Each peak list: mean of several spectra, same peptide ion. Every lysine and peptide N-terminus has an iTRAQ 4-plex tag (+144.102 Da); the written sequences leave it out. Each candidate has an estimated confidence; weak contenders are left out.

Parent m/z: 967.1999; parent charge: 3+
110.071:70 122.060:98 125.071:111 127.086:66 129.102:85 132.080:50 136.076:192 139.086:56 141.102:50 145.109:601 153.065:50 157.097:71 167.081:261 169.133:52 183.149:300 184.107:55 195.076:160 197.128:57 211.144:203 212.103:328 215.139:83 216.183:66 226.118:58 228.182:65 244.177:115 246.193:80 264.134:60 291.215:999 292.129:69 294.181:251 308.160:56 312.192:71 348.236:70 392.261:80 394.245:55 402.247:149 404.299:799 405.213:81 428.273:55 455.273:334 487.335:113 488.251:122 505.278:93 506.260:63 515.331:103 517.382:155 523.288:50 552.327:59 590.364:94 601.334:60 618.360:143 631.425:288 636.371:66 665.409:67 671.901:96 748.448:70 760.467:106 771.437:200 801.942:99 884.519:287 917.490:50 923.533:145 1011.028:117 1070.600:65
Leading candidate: VPNPLTISTTEMEKFYENILK
Match confidence: secure
Calculated mass: 2898.5778 Da
Explained intensity: 65%
Source protein: Merozoite surface protein 1 (MSP1, Q8I0U8)
Residues: 988-1008
Protein's organism: Plasmodium falciparum
Order not shown by the fragments: P2-N3, T6-I7, S8-E11, M12-E13
Ions assigned: 136.08 -> imm. Y; 145.11 -> tag ion; 183.15 -> int PL-CO; 184.11 -> int PN-CO; 197.13 -> int LT-H2O; 211.14 -> int PL; 212.10 -> int PN; 215.14 -> int LT; 216.18 -> a1; 244.18 -> b1; 291.22 -> y1; 294.18 -> int PLT-H2O; 312.19 -> int PLT; 402.25 -> int EK; 404.30 -> y2; 455.27 -> b3; 517.38 -> y3; 523.29 -> int PNPLT; 552.33 -> b4; 631.43 -> y4; 636.37 -> int PNPLTI; 665.41 -> b5; 671.90 -> y8++; 748.45 -> b6-H2O; 760.47 -> y5; 801.94 -> y10++; 923.53 -> y6; 1011.03 -> y14++; 1070.60 -> y7

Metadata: The origin of the sample is Plasmodium falciparum. The technique used to fragment the peptides was HCD.